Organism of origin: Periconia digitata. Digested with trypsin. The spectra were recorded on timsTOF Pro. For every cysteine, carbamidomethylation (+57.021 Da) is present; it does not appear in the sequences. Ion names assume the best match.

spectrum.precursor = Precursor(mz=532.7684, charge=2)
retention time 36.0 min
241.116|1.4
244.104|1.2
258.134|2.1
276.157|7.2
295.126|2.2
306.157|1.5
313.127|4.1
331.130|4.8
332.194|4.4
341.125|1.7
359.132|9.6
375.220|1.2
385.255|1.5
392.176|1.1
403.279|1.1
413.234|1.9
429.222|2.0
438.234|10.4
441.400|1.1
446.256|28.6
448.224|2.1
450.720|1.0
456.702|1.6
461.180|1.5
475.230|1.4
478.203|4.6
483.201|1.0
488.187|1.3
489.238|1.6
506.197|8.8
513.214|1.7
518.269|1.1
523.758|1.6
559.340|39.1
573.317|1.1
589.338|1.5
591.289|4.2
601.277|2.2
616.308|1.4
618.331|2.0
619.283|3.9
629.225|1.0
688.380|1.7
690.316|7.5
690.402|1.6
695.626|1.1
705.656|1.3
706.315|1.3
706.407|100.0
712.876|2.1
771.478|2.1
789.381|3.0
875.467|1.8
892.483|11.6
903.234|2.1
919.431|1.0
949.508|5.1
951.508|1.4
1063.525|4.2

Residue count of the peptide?
Residue count: 9.

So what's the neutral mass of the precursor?
The expression (m/z − 1.00728) × 2 evaluates to 1063.522 Da.

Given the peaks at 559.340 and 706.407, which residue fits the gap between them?
The spacing comes out at 147.067. That corresponds to phenylalanine (F), residue mass 147.068.

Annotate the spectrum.
y2 +EK at 276.157; y3 +V at 375.220; y4 +A at 446.256; y5 +I at 559.340; y6 +F at 706.407; y7 +W at 892.483; y8 +G at 949.508; b3 +N[Deamidated]GW at 359.132; b4 +F at 506.197; b5 +I at 619.283; b6 +A at 690.316; b7 +V at 789.381; y7-NH3 at 875.467; y7-NH3 2+ at 438.234; b3-H2O at 341.125; b4-H2O at 488.187; b5-H2O at 601.277; a4 at 478.203; a5 at 591.289; prec-H2O 2+ at 523.758; internal-GW at 244.104; internal-FIA at 332.194; internal-IAVE at 413.234; internal-WFIA at 518.269

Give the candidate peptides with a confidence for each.
N[Deamidated]GWFIAVEK
Est. probability: 99%